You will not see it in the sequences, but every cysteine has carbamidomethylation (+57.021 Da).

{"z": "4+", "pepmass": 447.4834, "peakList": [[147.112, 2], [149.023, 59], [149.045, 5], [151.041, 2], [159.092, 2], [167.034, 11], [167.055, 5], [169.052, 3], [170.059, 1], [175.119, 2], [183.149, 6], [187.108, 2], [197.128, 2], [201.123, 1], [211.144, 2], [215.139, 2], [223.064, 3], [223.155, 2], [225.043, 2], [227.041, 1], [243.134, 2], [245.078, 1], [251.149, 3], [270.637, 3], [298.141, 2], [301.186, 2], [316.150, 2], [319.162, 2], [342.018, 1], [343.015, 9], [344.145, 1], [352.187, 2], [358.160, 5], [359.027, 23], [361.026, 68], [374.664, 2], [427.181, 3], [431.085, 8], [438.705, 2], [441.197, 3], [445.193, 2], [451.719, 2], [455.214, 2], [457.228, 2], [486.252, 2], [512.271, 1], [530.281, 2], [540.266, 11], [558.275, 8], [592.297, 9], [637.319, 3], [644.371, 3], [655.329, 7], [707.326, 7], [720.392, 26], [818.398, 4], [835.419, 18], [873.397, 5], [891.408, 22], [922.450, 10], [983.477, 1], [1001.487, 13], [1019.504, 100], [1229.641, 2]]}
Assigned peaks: [(147.112, "y1"), (183.149, "int PI-CO"), (201.123, "int VT"), (211.144, "int PI"), (215.139, "a2"), (243.134, "b2"), (245.078, "int ED"), (298.141, "int DVT-H2O"), (316.150, "int DVT"), (344.145, "int EDV"), (352.187, "y5-NH3++"), (358.160, "b3"), (445.193, "int EDVT"), (457.228, "b4"), (530.281, "a5"), (540.266, "b5-H2O"), (558.275, "b5"), (637.319, "b6-H2O"), (655.329, "b6"), (720.392, "y5"), (818.398, "y6-NH3"), (835.419, "y6"), (922.450, "y7"), (1001.487, "y8-H2O"), (1019.504, "y8"), (1229.641, "y10")]
Proposed sequence: IEDVTPIPSDCTRRK (firm)
PTMs: only the fixed ones; Elemental formula: C74H127N23O26S; Error: +0.1 ppm; Bond coverage: 10 of 14; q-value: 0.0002; From protein: Small ribosomal subunit protein uS11 (rps-14, P48150); Protein positions: 130-144; Observed mass: 1785.904 Da; Residues whose order the peaks leave open: I1-E2, C11-R14

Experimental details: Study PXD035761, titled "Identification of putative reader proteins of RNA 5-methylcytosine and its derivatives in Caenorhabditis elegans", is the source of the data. Sample: Caenorhabditis elegans. Sample details: material: whole worm lysate, RNA bait pulldown; time: gravid adult; medium: NGM plates with E. coli HB101. Digest: trypsin. Tandem mass spectra were obtained on Q Exactive. Peaks come from MaxQuant's processed lists, in which most multiply charged fragments are given as 1+.